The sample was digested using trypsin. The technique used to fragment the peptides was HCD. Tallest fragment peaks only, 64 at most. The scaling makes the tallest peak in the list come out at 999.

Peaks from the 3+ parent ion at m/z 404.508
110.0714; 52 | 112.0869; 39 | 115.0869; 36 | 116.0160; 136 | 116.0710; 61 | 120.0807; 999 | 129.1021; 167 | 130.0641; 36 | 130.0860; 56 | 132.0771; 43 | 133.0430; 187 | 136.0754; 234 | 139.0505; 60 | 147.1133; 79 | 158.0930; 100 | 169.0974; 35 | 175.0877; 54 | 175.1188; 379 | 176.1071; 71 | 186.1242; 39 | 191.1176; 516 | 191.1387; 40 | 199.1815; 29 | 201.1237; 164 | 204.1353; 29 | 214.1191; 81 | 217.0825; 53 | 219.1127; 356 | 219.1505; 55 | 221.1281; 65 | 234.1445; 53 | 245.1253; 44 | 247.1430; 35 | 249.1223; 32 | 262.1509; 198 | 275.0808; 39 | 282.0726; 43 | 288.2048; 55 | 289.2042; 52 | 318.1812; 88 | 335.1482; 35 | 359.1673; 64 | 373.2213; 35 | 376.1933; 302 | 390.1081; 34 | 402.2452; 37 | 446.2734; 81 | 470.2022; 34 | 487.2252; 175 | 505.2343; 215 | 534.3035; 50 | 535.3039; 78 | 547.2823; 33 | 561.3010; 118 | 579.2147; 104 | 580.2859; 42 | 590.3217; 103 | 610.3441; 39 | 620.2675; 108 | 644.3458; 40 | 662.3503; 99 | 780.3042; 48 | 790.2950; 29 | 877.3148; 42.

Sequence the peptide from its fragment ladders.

From precursor m/z 404.508 and charge 3+, the neutral mass comes to 1210.502 Da.

y ladder, starting at 19.018 for water plus a proton, read from the C-terminus:
y1 175.1188: +156.1010 = R
y2 262.1509: +87.0321 = S
y3 376.1933: +114.0424 = N
y4 505.2343: +129.0410 = E
y5 620.2675: +115.0332 = D
From the last y ion up to MH+: 591.24 = a gap that this step does not resolve

Here is the b series, read from the N-terminus and starting from a proton (1.007):
b2 219.1127: +218.1054 = a gap that fits A + F (order open)
b3 318.1812: +99.0685 = V

Given the precursor mass, the b ion at 318.1812 and the y ion at 620.2675 break bonds that are 274.07 apart: a gap that fits C(+57.02) + N (order open)

The steps fix <218.1054>V<274.07>DENSR, where a mass stands for residues that they leave open.

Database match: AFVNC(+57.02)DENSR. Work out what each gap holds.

- AF: calculated 218.106, observed 218.1054
- NC(+57.02): calculated 274.074, observed 274.07
Calculated mass 1210.504 Da; observed 1210.502 Da.

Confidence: 0.99
Ions assigned: immonium R-17 at 112.09, immonium F at 120.08, immonium C(cam) at 133.04, y(1)-17 at 158.09, y(1) at 175.12, int VN-28 at 186.12, a(2) at 191.12, int VN at 214.12, b(2) at 219.11, int FV-28 at 219.15, y(2)-17 at 245.13, int FV at 247.14, y(2) at 262.15, int NC(+57.02) at 275.08, b(3) at 318.18, y(3)-17 at 359.17, y(3) at 376.19, int NC(+57.02)D at 390.11, y(4)-18 at 487.23, y(4) at 505.23, y(5) at 620.27, y(7)-17 at 877.31